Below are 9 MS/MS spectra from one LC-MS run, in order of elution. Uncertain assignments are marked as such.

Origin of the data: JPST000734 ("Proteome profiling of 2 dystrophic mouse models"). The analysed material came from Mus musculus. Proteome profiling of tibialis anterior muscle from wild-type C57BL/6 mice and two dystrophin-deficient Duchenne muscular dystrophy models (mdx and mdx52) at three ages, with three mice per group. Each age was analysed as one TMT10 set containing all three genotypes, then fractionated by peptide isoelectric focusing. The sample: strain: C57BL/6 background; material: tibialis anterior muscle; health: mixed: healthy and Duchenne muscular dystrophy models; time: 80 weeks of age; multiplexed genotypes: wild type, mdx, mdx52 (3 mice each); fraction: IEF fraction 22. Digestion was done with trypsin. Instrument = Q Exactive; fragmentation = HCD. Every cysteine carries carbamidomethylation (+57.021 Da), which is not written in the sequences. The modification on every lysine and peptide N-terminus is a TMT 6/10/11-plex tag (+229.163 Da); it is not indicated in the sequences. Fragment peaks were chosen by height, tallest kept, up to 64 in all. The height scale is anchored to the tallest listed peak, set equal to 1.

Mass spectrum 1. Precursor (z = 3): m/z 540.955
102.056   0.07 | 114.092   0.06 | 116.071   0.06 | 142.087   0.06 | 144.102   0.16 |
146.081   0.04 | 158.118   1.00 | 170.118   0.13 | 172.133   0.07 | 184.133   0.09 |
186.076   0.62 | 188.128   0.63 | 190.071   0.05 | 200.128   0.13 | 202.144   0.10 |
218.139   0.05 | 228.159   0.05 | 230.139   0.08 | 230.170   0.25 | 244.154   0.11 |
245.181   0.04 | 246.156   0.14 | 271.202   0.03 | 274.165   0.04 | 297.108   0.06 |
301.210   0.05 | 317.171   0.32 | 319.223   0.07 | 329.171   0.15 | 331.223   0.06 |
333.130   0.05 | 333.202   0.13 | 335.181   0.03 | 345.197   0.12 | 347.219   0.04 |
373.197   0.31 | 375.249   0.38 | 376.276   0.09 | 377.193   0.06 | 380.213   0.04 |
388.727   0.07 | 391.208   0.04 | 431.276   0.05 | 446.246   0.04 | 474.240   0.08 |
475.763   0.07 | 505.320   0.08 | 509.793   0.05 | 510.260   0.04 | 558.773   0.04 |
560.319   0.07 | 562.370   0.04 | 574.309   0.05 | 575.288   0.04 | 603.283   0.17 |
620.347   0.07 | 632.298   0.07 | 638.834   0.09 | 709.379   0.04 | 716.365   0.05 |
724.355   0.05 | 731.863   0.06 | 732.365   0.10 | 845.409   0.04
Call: DEELERDEK, almost certain, 99%
Formula: C62[13C]8H115N15[15N]2O26 | Protein: Pyruvate dehydrogenase E1 component subunit beta, mitochondrial (Pdhb, Q9D051) | Observed mass: 1619.843 Da | Specificity: one end was not made by the enzyme
Assigned peaks: 102.06 imm E; 230.17 cleaved tag; 244.15 y2-H2O^2; 345.20 b1; 376.28 y1; 380.21 y4-NH3^2; 388.73 y4^2; 446.25 a2; 474.24 b2; 505.32 y2; 509.79 y6^2; 558.77 b7^2; 574.31 y7^2; 575.29 a3; 603.28 b3; 620.35 y3; 638.83 y8^2; 716.37 b4; 845.41 b5

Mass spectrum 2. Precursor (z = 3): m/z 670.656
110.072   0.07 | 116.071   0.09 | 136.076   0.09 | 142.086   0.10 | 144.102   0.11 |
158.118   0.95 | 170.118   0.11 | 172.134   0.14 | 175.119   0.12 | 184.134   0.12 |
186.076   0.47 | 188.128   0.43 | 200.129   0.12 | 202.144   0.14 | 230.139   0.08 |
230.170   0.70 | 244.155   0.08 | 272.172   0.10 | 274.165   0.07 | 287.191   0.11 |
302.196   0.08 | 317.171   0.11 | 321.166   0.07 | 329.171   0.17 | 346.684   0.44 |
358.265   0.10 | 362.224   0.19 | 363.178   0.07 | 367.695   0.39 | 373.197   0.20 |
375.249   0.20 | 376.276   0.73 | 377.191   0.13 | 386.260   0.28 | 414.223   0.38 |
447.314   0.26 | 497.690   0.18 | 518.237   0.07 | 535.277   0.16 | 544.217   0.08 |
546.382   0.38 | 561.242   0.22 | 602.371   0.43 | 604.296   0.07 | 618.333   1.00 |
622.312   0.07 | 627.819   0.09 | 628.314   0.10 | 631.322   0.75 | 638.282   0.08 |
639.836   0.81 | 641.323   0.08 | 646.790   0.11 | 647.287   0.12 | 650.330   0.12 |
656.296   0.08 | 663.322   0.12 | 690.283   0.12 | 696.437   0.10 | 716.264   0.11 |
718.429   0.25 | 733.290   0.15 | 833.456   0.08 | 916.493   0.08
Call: GVPGREEDADDPEK + a calcium ion in place of two protons (+37.947 Da) (site open), about even, 40%
Observed mass: 2008.946 Da
Assigned peaks: 230.17 cleaved tag; 244.16 y2-H2O^2; 287.19 b1; 358.27 a2; 376.28 y1; 386.26 b2; 602.37 y3; 638.28 b10-H2O^2; 647.29 b10^2; 696.44 b5

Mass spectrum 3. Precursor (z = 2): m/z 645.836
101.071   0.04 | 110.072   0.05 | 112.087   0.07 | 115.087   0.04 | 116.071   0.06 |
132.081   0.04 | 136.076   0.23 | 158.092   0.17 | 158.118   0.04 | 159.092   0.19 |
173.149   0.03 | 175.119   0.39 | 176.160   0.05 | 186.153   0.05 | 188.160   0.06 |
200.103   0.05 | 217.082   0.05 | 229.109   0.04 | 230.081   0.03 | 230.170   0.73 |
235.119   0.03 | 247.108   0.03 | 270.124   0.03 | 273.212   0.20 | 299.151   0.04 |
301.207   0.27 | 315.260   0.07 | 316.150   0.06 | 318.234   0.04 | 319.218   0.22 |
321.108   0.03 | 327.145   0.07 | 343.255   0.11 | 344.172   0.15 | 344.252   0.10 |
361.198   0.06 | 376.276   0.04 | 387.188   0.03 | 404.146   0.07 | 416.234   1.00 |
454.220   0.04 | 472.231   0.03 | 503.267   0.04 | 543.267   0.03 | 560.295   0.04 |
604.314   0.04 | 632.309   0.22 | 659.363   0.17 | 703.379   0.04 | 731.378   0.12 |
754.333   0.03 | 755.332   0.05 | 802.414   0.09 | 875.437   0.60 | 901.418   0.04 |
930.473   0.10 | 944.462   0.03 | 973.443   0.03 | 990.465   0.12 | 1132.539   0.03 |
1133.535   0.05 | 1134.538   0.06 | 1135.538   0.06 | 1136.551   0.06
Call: AN[Deamidated]SEVAQWR, almost certain, 99%
Formula: C53[13C]4H88N15[15N]O18 | Observed mass: 1289.657 Da
Assigned peaks: 101.07 imm Q; 112.09 imm R-NH3; 158.09 y1-NH3; 159.09 imm W; 175.12 y1; 200.10 internal AQ; 217.08 internal SE; 230.17 cleaved tag; 273.21 a1; 301.21 b1; 316.15 internal SEV; 344.17 y2-NH3; 361.20 y2; 387.19 internal SEVA; 416.23 b2; 472.23 y3-NH3; 503.27 b3; 543.27 y4-NH3; 560.30 y4; 604.31 a4; 632.31 b4; 659.36 y5; 703.38 a5; 731.38 b5; 802.41 b6; 875.44 y7; 930.47 b7; 973.44 y8-NH3; 990.47 y8

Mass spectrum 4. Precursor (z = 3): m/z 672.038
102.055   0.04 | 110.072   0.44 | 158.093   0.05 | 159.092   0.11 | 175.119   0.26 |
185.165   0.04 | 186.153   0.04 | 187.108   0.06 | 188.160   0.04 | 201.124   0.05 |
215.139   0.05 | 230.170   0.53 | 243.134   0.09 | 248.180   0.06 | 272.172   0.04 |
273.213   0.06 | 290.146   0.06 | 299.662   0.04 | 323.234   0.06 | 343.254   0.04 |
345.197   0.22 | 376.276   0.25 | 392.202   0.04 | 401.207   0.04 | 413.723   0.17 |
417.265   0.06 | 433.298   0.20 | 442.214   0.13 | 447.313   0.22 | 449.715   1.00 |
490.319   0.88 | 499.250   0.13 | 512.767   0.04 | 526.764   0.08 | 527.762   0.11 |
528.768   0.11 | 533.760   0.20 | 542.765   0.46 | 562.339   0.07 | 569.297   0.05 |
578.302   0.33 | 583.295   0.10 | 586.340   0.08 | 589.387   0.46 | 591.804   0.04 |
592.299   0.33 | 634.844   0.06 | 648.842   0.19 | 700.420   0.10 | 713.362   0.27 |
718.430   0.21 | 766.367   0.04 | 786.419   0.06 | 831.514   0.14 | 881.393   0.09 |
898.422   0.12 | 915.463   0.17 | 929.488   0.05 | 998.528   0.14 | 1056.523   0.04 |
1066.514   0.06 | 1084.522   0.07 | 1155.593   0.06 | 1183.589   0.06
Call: DD[Dehydrated]RGQDVSVLEVGGK, highly likely, 90%
Formula: C80[13C]8H146N22[15N]2O29 | Protein: Myomesin 2 (Myom2, Q14BI5) | Observed mass: 2013.092 Da
Assigned peaks: 102.06 imm E; 187.11 internal VS; 215.14 internal LE-CO; 230.17 cleaved tag; 243.13 internal LE; 299.66 b3^2; 345.20 b1; 376.28 y1; 392.20 b5^2; 433.30 y2; 442.21 b2; 449.72 b6^2; 490.32 y3; 499.25 b7^2; 533.76 b8-H2O^2; 542.77 b8^2; 583.30 b9-H2O^2; 589.39 y4; 592.30 b9^2; 648.84 b10^2; 700.42 y5-H2O; 713.36 b11^2; 718.43 y5; 766.37 b5-NH3; 831.51 y6; 881.39 b6-NH3; 898.42 b6; 1056.52 a8; 1066.51 b8-H2O; 1084.52 b8; 1155.59 a9; 1183.59 b9

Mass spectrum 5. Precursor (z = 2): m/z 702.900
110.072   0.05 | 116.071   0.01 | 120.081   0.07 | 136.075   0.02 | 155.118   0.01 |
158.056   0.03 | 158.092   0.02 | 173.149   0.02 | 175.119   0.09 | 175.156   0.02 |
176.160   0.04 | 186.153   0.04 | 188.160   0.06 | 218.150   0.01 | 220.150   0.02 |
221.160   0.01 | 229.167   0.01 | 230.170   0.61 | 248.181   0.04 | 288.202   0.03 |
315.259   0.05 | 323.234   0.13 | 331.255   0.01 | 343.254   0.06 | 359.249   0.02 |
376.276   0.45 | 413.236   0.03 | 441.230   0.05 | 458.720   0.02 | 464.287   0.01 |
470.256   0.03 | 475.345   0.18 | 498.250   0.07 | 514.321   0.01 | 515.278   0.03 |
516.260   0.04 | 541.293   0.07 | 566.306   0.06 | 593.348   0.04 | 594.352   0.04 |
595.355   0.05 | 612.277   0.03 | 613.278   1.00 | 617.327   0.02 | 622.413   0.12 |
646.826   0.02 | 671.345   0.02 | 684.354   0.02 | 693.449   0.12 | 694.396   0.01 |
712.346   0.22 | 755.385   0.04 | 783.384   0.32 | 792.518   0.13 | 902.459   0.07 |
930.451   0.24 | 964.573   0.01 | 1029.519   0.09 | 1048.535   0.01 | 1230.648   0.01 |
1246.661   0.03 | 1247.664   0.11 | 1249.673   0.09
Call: D[Dehydrated]GGGDVAFVK, highly likely, 85%
Formula: C58[13C]8H103N13[15N]2O18 | Observed mass: 1403.785 Da
Assigned peaks: 120.08 imm F; 230.17 cleaved tag; 359.25 y1-NH3; 376.28 y1; 413.24 a3; 441.23 b3; 470.26 a4; 475.35 y2; 498.25 b4; 613.28 b5; 622.41 y3; 684.35 a6; 693.45 y4; 712.35 b6; 755.39 a7; 783.38 b7; 792.52 y5; 902.46 a8; 930.45 b8; 964.57 y7; 1029.52 b9

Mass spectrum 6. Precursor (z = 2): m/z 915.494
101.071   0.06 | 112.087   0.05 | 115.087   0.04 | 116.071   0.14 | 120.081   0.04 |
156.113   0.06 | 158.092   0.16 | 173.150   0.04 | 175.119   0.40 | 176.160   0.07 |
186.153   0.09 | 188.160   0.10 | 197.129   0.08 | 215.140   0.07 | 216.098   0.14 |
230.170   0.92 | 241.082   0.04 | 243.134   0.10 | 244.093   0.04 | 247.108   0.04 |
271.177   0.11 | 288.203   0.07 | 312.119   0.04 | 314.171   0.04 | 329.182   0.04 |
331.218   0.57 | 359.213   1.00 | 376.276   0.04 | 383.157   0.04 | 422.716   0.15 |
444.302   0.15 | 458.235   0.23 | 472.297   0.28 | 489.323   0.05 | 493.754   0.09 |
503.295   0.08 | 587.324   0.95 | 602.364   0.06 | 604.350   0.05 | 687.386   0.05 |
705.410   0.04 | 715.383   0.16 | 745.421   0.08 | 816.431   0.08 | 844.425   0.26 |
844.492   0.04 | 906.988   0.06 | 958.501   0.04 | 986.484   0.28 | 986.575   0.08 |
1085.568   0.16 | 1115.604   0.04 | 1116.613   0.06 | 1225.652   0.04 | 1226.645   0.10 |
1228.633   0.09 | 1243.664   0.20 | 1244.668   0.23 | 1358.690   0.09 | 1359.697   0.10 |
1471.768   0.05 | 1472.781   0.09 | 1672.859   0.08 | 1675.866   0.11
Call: EIDQEAAVE[Methyl]VSQLR, highly likely, 90%
Formula: C75[13C]4H133N20[15N]O28 | Protein: Cytochrome b-c1 complex subunit Rieske, mitochondrial (Uqcrfs1, Q9CR68) | Observed mass: 1828.973 Da
Assigned peaks: 101.07 imm Q; 112.09 imm R-NH3; 158.09 y1-NH3; 175.12 y1; 215.14 internal VE[Methyl]-CO; 216.10 internal SQ; 230.17 cleaved tag; 243.13 internal VE[Methyl]; 244.09 internal DQ; 271.18 y2-NH3; 288.20 y2; 314.17 internal AVE[Methyl]; 329.18 internal SQL; 331.22 a1; 359.21 b1; 444.30 a2; 472.30 b2; 503.30 y4; 587.32 b3; 602.36 y5; 687.39 a4; 715.38 b4; 745.42 y6; 816.43 a5; 844.43 b5; 844.49 y7; 906.99 parent-NH3^2; 1085.57 b8; 1115.60 y10; 1225.65 y11-H2O; 1226.65 y11-NH3; 1228.63 b9; 1243.66 y11; 1244.67 y11 isotope; 1358.69 y12; 1359.70 y12 isotope; 1471.77 y13

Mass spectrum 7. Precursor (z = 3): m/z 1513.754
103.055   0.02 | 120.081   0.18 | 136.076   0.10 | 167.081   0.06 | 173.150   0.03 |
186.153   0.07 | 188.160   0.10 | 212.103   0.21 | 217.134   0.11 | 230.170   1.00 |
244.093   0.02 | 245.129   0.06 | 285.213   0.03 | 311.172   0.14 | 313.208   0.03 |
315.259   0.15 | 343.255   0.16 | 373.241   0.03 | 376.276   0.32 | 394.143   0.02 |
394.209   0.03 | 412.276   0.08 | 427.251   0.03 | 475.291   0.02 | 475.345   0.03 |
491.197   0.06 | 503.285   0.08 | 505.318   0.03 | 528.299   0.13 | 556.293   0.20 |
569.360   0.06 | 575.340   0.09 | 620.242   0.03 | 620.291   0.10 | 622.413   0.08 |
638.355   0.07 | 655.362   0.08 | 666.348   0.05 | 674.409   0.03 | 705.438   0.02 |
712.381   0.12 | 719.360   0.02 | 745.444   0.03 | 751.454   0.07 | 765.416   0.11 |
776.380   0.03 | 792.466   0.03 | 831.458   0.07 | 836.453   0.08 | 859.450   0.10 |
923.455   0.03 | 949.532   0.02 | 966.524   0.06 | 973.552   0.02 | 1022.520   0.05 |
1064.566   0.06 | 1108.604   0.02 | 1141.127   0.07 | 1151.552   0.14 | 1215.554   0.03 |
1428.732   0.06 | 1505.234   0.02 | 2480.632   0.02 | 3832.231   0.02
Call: M[Oxidation]NEVGFYEPFMDEPNVIPN[Deamidated]KPYTEEELVEFVK with an M+1 precursor, more likely than not, 80%; else M[Oxidation]NEVGFYEPFMDEPN[Deamidated]VIPNKPYTEEELVEFVK with an M+1 precursor, less likely, 5%
Protein: Calsequestrin-2 (Casq2, O09161) | Observed mass: 4538.240 Da (M+1 peak)
Assigned peaks under the best match: 120.08 imm F; 136.08 imm Y; 230.17 cleaved tag; 376.28 y1; 427.25 b2-CH4SO; 475.35 y2; 556.29 b3-CH4SO; 620.29 b3; 622.41 y3; 655.36 b4-CH4SO; 712.38 b5-CH4SO; 719.36 b4; 751.45 y4; 776.38 b5; 859.45 b6-CH4SO; 923.46 b6; 1022.52 b7-CH4SO; 1141.13 y15^2; 1151.55 b8-CH4SO; 1215.55 b8

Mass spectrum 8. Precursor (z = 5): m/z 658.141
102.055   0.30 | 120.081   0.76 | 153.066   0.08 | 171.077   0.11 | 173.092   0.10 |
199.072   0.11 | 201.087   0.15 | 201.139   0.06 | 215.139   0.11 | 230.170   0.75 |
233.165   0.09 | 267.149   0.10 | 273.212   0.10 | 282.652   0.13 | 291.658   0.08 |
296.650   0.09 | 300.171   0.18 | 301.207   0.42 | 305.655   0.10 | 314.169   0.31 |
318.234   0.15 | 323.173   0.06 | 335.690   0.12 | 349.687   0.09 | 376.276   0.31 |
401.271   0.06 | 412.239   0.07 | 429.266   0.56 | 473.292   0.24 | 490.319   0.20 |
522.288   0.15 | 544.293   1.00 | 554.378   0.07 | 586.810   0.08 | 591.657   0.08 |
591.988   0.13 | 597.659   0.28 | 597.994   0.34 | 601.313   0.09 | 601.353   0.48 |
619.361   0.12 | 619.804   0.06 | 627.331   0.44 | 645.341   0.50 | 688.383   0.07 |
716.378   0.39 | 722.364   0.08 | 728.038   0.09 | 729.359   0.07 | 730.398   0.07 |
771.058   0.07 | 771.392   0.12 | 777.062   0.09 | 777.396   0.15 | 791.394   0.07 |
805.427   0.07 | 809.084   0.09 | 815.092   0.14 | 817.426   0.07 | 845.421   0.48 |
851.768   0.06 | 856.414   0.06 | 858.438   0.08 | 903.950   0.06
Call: AQDTAELFFEDVRLPANALLGEENK with a potassium ion in place of a proton (+37.956 Da); the site is not settled, highly likely, 90%
Protein: Long-chain specific acyl-CoA dehydrogenase, mitochondrial (Acadl, P51174) | Observed mass: 3285.669 Da
Assigned peaks: 102.06 imm E; 120.08 imm F; 173.09 internal TA; 201.09 internal AE; 230.17 cleaved tag; 273.21 a1; 301.21 b1; 314.17 internal AEL; 376.28 y1; 401.27 a2; 412.24 b2-NH3; 429.27 b2; 473.29 y2-NH3; 490.32 y2; 544.29 b3; 601.35 y3-H2O; 619.36 y3; 627.33 b4-H2O; 645.34 b4; 688.38 a5; 716.38 b5; 728.04 y17^3; 730.40 y4-H2O; 777.06 y18^3; 777.40 y18^3 isotope; 805.43 y5; 817.43 a6; 845.42 b6

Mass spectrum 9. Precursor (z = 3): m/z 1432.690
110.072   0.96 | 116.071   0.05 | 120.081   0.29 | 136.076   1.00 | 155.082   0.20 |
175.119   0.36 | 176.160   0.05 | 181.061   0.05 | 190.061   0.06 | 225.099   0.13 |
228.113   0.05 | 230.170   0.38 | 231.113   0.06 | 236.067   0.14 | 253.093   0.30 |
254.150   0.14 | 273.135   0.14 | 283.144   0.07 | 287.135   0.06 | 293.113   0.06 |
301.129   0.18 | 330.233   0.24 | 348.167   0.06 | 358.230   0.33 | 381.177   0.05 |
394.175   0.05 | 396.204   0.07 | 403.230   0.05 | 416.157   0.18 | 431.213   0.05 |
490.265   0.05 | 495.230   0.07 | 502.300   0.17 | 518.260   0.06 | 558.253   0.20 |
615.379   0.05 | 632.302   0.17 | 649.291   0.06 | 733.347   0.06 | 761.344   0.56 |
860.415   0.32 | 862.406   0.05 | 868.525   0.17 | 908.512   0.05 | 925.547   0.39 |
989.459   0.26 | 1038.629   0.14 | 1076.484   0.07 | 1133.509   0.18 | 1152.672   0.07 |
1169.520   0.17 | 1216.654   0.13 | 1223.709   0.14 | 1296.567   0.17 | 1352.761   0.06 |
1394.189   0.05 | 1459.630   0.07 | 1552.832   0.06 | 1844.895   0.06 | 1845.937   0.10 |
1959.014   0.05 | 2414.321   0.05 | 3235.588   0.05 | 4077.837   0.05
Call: QCNEVESGYYFTTLDHYIYEAEEANLGPGVIVVER with an M+2 precursor, almost certain, 99%
Formula: C189[13C]4H286N45[15N]O63S | Protein: Laminin subunit beta-1 (Lamb1, P02469) | Observed mass: 4295.048 Da (M+2 peak)
Assigned peaks: 110.07 imm H; 120.08 imm F; 136.08 imm Y; 155.08 internal GP; 175.12 y1; 225.10 internal DH-CO; 230.17 cleaved tag; 253.09 internal DH; 254.15 internal PGV; 273.14 internal HY-CO; 287.14 y2-NH3; 293.11 internal YE; 301.13 internal HY; 330.23 a1; 358.23 b1; 403.23 y3; 416.16 internal DHY; 431.21 internal TTLD; 490.27 a2; 502.30 y4; 518.26 b2; 615.38 y5; 632.30 b3; 733.35 a4; 761.34 b4; 860.42 b5; 868.53 y8; 908.51 y9-NH3; 925.55 y9; 989.46 b6; 1038.63 y10; 1076.48 b7; 1133.51 b8; 1152.67 y11; 1223.71 y12; 1296.57 b9; 1352.76 y13; 1459.63 b10; 1552.83 y15